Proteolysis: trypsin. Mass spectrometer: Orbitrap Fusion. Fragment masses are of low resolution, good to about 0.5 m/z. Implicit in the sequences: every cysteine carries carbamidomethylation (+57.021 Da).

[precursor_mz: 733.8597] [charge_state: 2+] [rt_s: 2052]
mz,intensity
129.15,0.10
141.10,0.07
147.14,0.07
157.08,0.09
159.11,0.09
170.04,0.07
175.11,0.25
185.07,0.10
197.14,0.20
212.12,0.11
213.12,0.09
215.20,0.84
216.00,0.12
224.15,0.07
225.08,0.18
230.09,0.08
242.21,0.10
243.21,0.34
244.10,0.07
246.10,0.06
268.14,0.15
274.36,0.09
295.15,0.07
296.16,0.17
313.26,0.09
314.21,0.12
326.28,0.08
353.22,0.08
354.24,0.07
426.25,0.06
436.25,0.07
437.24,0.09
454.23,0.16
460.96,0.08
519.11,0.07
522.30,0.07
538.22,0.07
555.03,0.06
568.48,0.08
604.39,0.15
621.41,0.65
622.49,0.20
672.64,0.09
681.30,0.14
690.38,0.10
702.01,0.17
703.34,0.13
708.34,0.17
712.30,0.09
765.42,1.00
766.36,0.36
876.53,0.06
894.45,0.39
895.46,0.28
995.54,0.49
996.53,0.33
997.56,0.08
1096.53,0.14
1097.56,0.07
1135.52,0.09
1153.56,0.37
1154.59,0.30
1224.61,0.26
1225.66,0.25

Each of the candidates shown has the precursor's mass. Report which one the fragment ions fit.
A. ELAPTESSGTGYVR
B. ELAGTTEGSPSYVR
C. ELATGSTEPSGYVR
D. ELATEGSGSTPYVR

Choice B (ELAGTTEGSPSYVR). For the b and y ions, the match counts are 7 for A, 14 for B, 9 for C and 7 for D.

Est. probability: 0.99
Peak identities:
| m/z | ion |
|---|---|
| 765.42 | y_7 |
| 215.20 | a_2 |
| 621.41 | y_5 |
| 995.54 | y_9 |
| 894.45 | y_8 |
| 1153.56 | y_11 |
| 766.36 | y_7 isotope |
| 243.21 | b_2 |
| 996.53 | y_9 isotope |
| 1154.59 | y_11 isotope |
| 895.46 | y_8 isotope |
| 1224.61 | y_12 |
| 1225.66 | y_12 isotope |
| 175.11 | y_1 |
| 622.49 | y_5 isotope |
| 225.08 | b_2-H2O |
| 708.34 | y_6 |
| 296.16 | b_3-H2O |
| 454.23 | b_5-H2O |
| 1096.53 | y_10 |
| 314.21 | b_3 |
| 690.38 | y_6-H2O |
| 1135.52 | y_11-H2O |
| 437.24 | y_3 |
| 157.08 | y_1-H2O |
| 353.22 | b_4-H2O |
| 568.48 | y_11-H2O^2+ |
| 1097.56 | y_10 isotope |
| 876.53 | y_8-H2O |